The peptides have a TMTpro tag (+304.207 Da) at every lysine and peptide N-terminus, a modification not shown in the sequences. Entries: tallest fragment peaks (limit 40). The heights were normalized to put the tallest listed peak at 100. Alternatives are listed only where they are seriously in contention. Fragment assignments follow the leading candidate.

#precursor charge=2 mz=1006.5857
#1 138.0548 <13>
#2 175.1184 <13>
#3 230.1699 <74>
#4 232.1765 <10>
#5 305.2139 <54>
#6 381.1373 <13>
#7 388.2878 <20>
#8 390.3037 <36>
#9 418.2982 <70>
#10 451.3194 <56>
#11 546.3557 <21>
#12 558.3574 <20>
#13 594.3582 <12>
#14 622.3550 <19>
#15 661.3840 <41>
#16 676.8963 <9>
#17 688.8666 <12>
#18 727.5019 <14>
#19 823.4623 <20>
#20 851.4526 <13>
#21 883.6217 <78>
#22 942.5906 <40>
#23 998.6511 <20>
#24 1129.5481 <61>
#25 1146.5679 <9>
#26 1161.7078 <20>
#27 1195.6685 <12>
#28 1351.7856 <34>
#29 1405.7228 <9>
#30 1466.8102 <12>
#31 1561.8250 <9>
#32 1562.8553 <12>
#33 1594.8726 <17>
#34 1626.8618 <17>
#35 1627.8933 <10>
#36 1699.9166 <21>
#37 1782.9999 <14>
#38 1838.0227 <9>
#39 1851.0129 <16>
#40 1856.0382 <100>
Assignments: 451.3194 y1, 883.6217 y2, 998.6511 y3, 1161.7078 y4, 1351.7856 y5, 1466.8102 y6, 1594.8726 y7, 418.2982 b1, 546.3557 b2, 661.3840 b3, 851.4526 b4, 1129.5481 b6, 390.3037 a1, 823.4623 a4, 305.2139 tag ion
Sequences that fit: {"IQDW[+3.9949]YDKK": 0.90}
Modifications: oxidation to kynurenine on W4; Theoretical neutral mass: 2011.1560 Da; Mass error: +0.4 ppm; Share of listed intensity explained: 52%; Bonds covered: 7 of 7; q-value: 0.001

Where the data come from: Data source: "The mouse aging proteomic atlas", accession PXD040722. The origin of the sample is Mus musculus. Sample conditions: strain: C57BL/6J; genotype: wild type; mixed in run: ages 6, 15, 24 and 30 months. The digestion used trypsin. Instrument for these spectra: Orbitrap Fusion Lumos.